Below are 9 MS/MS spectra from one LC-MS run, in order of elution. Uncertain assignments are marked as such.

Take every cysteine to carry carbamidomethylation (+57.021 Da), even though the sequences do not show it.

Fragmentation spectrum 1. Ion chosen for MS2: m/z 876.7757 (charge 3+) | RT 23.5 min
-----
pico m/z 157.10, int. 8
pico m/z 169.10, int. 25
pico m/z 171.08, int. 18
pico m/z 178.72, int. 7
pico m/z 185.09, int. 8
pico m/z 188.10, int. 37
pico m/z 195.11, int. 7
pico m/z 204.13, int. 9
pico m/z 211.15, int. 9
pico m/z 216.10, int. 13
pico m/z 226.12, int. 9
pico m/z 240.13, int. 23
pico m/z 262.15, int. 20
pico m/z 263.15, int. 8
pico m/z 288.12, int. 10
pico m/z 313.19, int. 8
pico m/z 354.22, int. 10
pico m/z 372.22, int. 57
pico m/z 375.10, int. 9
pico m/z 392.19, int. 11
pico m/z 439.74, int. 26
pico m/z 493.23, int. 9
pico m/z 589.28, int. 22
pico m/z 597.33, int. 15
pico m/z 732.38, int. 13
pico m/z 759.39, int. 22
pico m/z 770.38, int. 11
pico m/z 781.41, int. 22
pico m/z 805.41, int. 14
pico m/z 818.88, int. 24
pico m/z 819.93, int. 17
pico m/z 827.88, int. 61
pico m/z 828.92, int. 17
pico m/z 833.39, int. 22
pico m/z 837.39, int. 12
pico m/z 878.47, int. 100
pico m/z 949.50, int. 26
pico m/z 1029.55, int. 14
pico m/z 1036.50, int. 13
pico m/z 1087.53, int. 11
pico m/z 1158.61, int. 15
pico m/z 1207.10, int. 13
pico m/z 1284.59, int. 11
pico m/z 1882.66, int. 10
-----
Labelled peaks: 204.13 y2, 372.22 y4, 597.33 y7, 781.41 y9, 878.47 y10, 439.74 y10^2+, 949.50 y11, 1087.53 y22^2+, 1207.10 y25^2+, 216.10 b2, 262.15 y6-17^2+, 1036.50 b21-17^2+, 188.10 a2, 157.10 internal-PS-28, 169.10 internal-PA, 185.09 internal-PS, 195.11 internal-PP, 226.12 internal-GPA, 240.13 internal-PAA, 313.19 internal-PSK
Peptide call: NTPAASTTQLKSS(+79.97)PSKAPPSGPAPAGK
P(correct): 35%
Other contenders: NTPAASTTQLKSSPS(+79.97)KAPPSGPAPAGK 20%; NTPAASTTQLKS(+79.97)SPSKAPPSGPAPAGK 15%; NTPAAS(+79.97)TTQLKSSPSKAPPSGPAPAGK 10%

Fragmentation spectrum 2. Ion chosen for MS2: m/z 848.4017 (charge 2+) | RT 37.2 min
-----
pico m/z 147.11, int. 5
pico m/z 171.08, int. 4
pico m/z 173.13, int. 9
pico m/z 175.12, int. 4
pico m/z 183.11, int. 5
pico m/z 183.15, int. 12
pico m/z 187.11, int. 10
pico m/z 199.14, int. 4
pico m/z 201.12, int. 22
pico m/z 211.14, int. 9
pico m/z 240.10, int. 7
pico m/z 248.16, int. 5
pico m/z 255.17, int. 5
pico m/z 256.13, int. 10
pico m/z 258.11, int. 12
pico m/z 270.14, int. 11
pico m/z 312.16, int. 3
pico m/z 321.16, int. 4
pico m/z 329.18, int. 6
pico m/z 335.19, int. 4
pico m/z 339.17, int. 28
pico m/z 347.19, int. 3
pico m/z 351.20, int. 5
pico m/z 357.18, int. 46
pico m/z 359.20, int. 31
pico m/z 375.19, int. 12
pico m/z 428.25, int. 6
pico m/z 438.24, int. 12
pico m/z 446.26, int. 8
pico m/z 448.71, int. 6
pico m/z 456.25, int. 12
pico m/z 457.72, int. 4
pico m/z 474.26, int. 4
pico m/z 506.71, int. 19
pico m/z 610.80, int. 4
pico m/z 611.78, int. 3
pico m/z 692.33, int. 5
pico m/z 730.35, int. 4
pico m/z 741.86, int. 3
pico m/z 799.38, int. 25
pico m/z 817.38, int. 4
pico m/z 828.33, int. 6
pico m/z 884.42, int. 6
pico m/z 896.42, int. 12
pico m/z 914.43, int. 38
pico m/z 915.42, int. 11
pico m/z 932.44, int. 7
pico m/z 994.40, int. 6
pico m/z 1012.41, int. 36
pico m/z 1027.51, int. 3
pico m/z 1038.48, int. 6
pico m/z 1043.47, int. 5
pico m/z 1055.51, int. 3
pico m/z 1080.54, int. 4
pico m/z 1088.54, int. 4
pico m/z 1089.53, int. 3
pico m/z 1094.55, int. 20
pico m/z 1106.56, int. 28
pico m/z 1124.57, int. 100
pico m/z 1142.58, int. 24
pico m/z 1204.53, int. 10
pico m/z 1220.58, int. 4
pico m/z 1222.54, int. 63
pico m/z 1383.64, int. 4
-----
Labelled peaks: 175.12 y1, 359.20 y3, 828.33 y8, 1012.41 y10, 506.71 y10^2+, 1222.54 y12, 611.78 y12^2+, 201.12 b2, 375.19 b4, 474.26 b5, 730.35 y8-98, 817.38 y9-98, 914.43 y10-98, 994.40 y10-18, 457.72 y10-98^2+, 1027.51 y11-98, 1124.57 y12-98, 1204.53 y12-18, 183.11 b2-18, 270.14 b3-18, 357.18 b4-18, 456.25 b5-18, 173.13 a2, 347.19 a4, 446.26 a5, 183.15 internal-PL-28, 187.11 internal-SV, 211.14 internal-PL
Peptide call: VTSSVPLPSGGTSS(+79.97)PSR
P(correct): 80%
Other contenders: VTSSVPLPSGGTS(+79.97)SPSR 10%; VTSSVPLPSGGT(+79.97)SSPSR 5%

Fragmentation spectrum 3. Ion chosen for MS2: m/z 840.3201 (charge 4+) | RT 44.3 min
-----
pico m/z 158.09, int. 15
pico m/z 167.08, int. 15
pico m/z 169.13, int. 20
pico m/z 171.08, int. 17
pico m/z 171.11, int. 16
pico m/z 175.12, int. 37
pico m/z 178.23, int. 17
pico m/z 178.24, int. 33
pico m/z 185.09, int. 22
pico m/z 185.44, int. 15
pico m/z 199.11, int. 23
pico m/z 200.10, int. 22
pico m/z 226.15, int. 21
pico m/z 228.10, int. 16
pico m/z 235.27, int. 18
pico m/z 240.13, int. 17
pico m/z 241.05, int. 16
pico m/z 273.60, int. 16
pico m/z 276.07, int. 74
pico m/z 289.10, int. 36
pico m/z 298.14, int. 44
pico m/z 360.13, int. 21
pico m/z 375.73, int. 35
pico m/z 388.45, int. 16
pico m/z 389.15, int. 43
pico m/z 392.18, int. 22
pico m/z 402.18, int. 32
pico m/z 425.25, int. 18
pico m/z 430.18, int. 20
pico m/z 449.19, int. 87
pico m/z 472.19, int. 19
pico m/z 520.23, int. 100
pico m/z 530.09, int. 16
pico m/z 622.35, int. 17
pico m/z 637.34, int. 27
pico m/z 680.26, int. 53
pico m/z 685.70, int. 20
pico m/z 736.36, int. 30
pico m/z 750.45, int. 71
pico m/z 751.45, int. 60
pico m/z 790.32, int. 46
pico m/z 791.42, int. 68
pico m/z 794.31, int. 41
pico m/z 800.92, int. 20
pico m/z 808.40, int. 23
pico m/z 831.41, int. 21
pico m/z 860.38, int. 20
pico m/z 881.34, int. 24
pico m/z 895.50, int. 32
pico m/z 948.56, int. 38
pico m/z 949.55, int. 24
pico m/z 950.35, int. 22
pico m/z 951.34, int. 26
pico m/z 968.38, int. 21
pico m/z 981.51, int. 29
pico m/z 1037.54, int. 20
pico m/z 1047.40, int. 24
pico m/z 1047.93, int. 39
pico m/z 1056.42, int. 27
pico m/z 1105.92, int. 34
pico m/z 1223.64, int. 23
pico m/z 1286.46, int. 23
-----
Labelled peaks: 175.12 y1, 392.18 y3, 449.19 y4, 520.23 y5, 680.26 y6, 794.31 y7, 881.34 y8, 968.38 y9, 1286.46 y12, 276.07 b2, 389.15 b3, 790.32 b6, 950.35 b7, 158.09 y1-17, 951.34 y9-17, 1056.42 y20-98^2+, 289.10 internal-CAG, 360.13 internal-CAQ, 402.18 internal-LCQ
Peptide call: DCLCQLCAQPMSSS(+79.97)PKEASCSSNCAGCGR
P(correct): 55%
Other contenders: DCLCQLCAQPMS(+79.97)SSPKEASCSSNCAGCGR 20%; DCLCQLCAQPMSS(+79.97)SPKEASCSSNCAGCGR 20%

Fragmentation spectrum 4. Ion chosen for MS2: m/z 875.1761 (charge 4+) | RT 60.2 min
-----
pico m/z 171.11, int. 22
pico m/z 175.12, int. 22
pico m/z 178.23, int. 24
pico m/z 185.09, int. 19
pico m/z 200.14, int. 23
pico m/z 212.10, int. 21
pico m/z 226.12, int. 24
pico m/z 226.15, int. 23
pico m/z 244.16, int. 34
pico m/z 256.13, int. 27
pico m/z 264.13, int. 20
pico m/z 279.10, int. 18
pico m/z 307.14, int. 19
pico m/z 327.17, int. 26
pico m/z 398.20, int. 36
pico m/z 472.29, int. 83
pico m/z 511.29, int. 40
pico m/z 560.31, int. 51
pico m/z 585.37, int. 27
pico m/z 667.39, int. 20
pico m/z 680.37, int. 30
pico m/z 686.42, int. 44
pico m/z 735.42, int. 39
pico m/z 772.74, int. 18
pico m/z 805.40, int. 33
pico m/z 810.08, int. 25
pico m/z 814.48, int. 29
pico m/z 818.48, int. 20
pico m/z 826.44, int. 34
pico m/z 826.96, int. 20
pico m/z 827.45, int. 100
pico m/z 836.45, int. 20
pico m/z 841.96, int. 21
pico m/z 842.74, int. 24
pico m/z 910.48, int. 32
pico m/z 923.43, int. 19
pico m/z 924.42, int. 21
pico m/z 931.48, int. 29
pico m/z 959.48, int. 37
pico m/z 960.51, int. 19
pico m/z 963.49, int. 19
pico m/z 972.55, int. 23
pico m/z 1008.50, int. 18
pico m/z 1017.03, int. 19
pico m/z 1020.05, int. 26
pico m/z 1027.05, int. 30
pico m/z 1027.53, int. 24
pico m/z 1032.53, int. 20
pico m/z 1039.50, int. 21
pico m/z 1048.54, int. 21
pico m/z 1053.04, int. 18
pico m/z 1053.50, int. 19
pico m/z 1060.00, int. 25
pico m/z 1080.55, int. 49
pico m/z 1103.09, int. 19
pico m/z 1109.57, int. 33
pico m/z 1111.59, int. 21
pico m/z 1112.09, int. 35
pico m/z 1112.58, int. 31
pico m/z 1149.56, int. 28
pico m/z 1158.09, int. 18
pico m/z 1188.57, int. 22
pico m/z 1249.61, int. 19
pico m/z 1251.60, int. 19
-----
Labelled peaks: 175.12 y1, 472.29 y4, 585.37 y5, 686.42 y6, 814.48 y7, 972.55 y9, 1080.55 y21^2+, 200.14 b2, 924.42 b16^2+, 959.48 y19-17^2+, 511.29 b5-98, 818.48 b8-98, 212.10 internal-GPG, 256.13 internal-PGT
Peptide call: AKVET(+79.97)PPLSAS(+79.97)PPQQRPPGPGTGDSAQTLPSLR
P(correct): 75%
Other contenders: AKVET(+79.97)PPLS(+79.97)ASPPQQRPPGPGTGDSAQTLPSLR 10%

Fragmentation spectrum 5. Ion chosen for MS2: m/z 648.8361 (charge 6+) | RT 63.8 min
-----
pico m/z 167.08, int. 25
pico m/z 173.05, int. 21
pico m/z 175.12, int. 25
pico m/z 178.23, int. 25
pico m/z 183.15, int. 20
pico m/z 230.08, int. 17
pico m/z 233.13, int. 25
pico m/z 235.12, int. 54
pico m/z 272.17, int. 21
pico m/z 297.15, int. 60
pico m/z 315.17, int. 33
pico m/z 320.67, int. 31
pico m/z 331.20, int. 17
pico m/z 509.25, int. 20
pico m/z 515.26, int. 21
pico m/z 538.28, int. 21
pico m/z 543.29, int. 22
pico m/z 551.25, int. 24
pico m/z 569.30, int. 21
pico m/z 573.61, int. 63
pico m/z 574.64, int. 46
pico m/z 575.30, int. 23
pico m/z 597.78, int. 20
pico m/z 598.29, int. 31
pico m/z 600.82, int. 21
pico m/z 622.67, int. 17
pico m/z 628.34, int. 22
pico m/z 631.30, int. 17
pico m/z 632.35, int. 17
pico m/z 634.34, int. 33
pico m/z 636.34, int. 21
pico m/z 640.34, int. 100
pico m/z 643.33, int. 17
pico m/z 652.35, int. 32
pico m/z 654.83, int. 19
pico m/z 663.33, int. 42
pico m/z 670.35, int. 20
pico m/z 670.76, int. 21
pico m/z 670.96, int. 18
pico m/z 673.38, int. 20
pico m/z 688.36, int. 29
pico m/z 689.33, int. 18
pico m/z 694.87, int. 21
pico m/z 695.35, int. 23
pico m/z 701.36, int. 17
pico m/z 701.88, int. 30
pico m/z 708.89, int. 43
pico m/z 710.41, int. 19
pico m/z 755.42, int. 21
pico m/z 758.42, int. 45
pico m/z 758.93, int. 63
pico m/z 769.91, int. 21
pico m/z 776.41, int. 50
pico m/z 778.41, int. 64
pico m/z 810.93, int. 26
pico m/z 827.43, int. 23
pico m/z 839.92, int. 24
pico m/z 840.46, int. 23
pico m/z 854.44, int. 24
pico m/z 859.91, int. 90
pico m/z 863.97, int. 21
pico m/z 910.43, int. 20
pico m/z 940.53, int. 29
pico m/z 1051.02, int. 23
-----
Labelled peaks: 175.12 y1, 543.29 y5, 640.34 y6, 320.67 y6^2+, 840.46 y8, 778.41 y15^2+, 173.05 b2, 230.08 b3, 769.91 y15-17^2+, 863.97 b18-98^2+
Peptide call: GDGLVAPRPGS(+79.97)VAHPPHVIPNSPPSTPVPHSLPPSPSR
P(correct): 55%
Other contenders: GDGLVAPRPGSVAHPPHVIPNS(+79.97)PPSTPVPHSLPPSPSR 5%

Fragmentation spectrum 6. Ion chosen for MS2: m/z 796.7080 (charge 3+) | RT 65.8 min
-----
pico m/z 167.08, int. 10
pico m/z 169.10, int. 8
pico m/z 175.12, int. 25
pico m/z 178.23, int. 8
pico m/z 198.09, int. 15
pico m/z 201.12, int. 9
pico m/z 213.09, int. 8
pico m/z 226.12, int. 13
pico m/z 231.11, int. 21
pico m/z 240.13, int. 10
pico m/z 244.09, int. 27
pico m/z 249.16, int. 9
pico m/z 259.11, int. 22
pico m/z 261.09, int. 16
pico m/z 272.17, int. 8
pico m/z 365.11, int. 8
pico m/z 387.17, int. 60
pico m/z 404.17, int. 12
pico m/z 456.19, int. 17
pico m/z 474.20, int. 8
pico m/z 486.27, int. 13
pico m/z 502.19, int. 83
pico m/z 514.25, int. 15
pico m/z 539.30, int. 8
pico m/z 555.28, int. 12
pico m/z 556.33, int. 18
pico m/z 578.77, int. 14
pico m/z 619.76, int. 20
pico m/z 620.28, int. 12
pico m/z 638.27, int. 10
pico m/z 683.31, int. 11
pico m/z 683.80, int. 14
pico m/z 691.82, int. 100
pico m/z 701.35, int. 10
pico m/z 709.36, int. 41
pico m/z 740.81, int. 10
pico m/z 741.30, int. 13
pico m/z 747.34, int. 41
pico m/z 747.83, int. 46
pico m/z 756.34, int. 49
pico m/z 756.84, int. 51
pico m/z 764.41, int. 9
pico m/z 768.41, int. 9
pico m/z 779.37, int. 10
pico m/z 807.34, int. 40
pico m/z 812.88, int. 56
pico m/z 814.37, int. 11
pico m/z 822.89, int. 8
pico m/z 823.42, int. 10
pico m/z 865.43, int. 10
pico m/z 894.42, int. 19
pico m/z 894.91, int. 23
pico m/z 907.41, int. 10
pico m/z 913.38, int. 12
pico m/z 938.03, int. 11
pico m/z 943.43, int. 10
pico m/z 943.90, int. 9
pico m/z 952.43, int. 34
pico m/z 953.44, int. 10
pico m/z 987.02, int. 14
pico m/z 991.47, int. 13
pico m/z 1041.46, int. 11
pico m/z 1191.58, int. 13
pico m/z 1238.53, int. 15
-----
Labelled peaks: 486.27 y5, 807.34 y8, 404.17 y8^2+, 169.10 b2, 226.12 b3, 913.38 b9, 1041.46 b10, 555.28 y6-98, 709.36 y8-98, 1238.53 b12-18
Peptide call: APGMAPQMEQQSLLVPGS(+79.97)PGGQK
P(correct): 90%
Other contenders: none close

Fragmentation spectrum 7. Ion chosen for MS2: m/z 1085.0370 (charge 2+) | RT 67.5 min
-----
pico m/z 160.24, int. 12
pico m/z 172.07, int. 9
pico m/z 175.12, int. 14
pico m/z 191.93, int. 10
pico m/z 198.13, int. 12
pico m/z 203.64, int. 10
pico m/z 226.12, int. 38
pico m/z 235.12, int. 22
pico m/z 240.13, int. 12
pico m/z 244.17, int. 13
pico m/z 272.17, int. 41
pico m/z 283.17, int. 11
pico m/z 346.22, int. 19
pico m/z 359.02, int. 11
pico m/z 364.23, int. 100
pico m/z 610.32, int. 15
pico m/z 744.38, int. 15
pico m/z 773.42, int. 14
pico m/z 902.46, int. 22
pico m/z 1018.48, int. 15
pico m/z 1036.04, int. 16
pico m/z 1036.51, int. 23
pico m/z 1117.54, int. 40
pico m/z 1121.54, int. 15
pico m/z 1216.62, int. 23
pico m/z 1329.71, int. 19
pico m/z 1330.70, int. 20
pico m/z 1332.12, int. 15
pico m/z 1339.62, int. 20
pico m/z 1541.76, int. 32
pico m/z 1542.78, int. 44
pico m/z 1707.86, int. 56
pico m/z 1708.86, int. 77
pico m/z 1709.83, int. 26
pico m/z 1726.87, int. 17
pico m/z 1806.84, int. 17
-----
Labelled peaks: 175.12 y1, 272.17 y2, 773.42 y7, 902.46 y8, 1117.54 y10, 1216.62 y11, 1329.71 y12, 1541.76 y14, 364.23 b3, 1707.86 y16-98, 346.22 b3-18, 1121.54 b10-18, 1036.04 p-98^2+, 235.12 internal-HP, 1708.86 y16-98 isotope
Peptide call: LLHPS(+79.97)PDLVSQEATLSEPR
P(correct): 99%
Other contenders: none close

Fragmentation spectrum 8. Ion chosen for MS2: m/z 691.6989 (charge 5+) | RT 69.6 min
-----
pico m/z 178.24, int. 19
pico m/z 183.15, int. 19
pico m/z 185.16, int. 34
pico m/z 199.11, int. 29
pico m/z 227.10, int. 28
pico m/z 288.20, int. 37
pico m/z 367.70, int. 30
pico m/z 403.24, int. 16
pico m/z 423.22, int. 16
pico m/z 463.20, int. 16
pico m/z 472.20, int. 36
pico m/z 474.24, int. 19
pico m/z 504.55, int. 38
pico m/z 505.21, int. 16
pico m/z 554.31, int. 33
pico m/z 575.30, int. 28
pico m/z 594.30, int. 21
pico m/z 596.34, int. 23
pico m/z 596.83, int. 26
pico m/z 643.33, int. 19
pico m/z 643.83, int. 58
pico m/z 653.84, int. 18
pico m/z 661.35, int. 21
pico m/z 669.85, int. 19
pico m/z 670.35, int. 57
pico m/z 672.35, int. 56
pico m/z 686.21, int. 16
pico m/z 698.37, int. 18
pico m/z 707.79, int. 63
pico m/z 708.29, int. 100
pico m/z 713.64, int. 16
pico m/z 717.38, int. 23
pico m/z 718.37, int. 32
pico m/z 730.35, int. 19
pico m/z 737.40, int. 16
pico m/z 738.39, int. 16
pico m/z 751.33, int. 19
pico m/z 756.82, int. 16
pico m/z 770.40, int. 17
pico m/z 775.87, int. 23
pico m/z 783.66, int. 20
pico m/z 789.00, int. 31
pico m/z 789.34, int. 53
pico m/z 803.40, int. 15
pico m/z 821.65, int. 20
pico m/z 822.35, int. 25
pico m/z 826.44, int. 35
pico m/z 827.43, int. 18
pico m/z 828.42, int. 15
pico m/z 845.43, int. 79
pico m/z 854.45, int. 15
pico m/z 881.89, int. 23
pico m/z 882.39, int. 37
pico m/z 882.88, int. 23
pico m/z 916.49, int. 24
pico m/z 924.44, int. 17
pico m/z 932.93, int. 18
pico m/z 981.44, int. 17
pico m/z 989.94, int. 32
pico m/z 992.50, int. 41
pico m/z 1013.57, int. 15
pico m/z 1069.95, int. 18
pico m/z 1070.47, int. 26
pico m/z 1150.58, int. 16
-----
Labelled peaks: 916.49 y7, 596.34 y9^2+, 653.84 y10^2+, 718.37 y11^2+, 775.87 y12^2+, 821.65 y19^3+, 554.31 b5, 717.38 b6, 845.43 b7, 423.22 b7^2+, 992.50 b8, 643.33 y5-17, 989.94 y16-98^2+, 1069.95 y17-98^2+, 827.43 b7-18, 828.42 b7-17
Peptide call: FGIHVYQFPECDS(+79.97)DEDEDFKQQDRELK
P(correct): 90%
Other contenders: none close

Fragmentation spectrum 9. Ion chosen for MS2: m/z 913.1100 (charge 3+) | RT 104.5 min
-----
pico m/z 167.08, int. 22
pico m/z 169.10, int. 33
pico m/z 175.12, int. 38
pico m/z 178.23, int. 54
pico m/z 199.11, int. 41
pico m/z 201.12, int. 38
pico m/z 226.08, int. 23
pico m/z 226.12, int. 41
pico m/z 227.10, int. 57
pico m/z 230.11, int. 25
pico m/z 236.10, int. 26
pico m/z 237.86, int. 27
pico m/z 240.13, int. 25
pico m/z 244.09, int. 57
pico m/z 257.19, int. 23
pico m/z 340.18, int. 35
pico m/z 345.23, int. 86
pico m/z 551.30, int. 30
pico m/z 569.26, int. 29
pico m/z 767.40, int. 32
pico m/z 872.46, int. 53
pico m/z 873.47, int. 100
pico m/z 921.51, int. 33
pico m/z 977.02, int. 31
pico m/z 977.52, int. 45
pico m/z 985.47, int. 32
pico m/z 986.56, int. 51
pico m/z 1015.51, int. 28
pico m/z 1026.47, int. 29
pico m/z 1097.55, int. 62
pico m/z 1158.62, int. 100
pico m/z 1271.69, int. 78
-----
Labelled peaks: 175.12 y1, 345.23 y3, 873.47 y8, 986.56 y9, 551.30 y10^2+, 1158.62 y11, 1271.69 y12, 921.51 y17^2+, 977.02 y18-17^2+, 244.09 b3-18, 199.11 internal-PE-28, 227.10 internal-PE, 230.11 internal-QT, 977.52 y18-17^2+ isotope
Peptide call: SSSS(+79.97)PELQTLQDILGDLGDKIDIGR
P(correct): 35%
Other contenders: SS(+79.97)SSPELQTLQDILGDLGDKIDIGR 20%; SSS(+79.97)SPELQTLQDILGDLGDKIDIGR 20%; S(+79.97)SSSPELQTLQDILGDLGDKIDIGR 10%

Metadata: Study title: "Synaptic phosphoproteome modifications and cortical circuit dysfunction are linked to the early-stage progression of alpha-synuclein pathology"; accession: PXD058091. Sample from Mus musculus. Sample details: strain: C57; material: sensorimotor cortex homogenate; treatment: alpha-synuclein preformed fibrils; time: 3 months post-injection; extract: phosphopeptide enrichment (PolyMAC). Cleaved with trypsin. The mass spectrometer used was Orbitrap Fusion Lumos, with HCD as the fragmentation method.